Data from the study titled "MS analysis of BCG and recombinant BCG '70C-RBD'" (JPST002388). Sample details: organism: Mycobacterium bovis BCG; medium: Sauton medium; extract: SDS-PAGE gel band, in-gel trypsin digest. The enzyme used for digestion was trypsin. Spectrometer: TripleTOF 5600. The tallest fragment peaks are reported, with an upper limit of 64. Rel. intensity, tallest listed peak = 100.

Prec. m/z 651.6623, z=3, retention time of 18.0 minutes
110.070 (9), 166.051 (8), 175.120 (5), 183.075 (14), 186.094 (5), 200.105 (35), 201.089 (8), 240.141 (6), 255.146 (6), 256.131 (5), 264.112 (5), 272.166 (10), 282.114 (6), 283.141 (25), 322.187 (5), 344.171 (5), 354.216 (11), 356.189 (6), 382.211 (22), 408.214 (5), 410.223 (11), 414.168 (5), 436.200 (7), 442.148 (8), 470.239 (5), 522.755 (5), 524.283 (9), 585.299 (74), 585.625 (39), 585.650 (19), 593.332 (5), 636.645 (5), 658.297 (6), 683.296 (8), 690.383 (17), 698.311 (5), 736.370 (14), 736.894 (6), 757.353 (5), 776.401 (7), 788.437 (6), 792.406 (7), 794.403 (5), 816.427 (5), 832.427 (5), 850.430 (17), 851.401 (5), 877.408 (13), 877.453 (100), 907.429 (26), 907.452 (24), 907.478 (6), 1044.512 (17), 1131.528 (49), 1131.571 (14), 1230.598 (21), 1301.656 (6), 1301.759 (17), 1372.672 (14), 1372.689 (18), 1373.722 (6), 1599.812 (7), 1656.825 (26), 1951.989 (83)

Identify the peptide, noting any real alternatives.
AQPGQVAAVSHGC(+57.02)PSALFR [0.99]

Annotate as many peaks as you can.
ion	m/z
y1	175.120
y2	322.187
y5	593.332
y6	690.383
y7	850.430
y8	907.452
y9	1044.512
y9^2	522.755
y10	1131.528
y11	1230.598
y12	1301.656
y13	1372.672
y14^2	736.370
y15	1599.812
y16	1656.825
y17^2	877.453
y17^3	585.299
b2	200.105
y7-H2O	832.427
b2-NH3	183.075
internal PSA	256.131
internal QPG	283.141
internal SHGC(+57.02)	442.148
internal PGQVAA	524.283
imm(H)	110.070